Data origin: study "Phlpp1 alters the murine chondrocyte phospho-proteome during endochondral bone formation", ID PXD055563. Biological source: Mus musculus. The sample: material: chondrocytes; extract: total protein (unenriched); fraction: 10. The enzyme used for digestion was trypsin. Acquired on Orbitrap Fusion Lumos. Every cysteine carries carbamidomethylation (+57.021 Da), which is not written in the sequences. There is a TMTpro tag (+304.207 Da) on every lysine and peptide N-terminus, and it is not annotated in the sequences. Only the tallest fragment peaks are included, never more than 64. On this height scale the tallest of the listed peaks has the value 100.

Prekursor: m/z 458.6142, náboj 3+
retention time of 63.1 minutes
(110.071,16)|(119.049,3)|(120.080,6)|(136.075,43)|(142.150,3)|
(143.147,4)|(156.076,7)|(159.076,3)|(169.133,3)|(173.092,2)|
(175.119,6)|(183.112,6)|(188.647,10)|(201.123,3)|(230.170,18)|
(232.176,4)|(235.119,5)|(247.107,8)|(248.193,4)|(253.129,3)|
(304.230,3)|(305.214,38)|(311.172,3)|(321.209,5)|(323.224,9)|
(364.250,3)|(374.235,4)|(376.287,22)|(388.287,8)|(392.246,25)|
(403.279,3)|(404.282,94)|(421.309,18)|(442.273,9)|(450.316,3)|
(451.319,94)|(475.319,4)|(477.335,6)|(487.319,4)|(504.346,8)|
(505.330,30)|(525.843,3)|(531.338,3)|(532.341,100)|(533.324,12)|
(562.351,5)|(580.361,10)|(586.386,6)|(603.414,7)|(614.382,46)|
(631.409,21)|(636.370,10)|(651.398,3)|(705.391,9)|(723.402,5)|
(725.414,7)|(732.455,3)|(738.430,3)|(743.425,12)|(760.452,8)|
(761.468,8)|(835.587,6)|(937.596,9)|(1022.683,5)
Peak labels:
ion	m/z
y1 +K	451.319
y2 +Y	614.382
b1 +S	392.246
b5	760.452
a1	364.250
a3	532.341
a5	732.455
Y immonium	136.075
tag ion	305.214
Assignment: SPAISYK
How sure: 0.55